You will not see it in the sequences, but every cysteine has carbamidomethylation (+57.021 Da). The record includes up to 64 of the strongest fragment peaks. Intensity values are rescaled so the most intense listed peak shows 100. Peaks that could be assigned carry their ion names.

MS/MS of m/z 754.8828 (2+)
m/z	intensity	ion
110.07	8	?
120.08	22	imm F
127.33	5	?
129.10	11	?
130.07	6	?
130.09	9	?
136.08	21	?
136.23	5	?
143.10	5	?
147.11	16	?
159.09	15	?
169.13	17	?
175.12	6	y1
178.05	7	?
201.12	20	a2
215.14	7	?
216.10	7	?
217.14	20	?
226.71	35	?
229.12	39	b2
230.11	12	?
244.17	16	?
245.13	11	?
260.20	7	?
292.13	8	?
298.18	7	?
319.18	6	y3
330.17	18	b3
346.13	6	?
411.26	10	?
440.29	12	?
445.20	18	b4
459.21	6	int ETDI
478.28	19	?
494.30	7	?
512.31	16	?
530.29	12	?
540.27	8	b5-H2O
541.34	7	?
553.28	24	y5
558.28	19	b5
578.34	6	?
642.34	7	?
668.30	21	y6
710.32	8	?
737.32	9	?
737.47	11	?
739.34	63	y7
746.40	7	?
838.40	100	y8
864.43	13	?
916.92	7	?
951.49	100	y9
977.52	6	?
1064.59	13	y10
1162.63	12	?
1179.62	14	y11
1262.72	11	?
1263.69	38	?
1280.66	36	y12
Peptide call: VETDIIVADFSSGR - confident, 99%
Calculated monoisotopic mass: 1507.7518 Da; Share of listed intensity explained: 53%; Bonds covered: 10 of 13; Protein match: Inactive hydroxysteroid dehydrogenase-like protein 1 (HSDL1, Q3SXM5); Observed mass: 1507.751 Da

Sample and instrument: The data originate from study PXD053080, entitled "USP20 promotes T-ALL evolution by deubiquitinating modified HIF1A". Sample source (organism): Homo sapiens. The protease here was trypsin. For these measurements the instrument was Orbitrap Exploris 480. Multiply charged fragments may be listed at their singly charged m/z, since the data were charge-deconvoluted.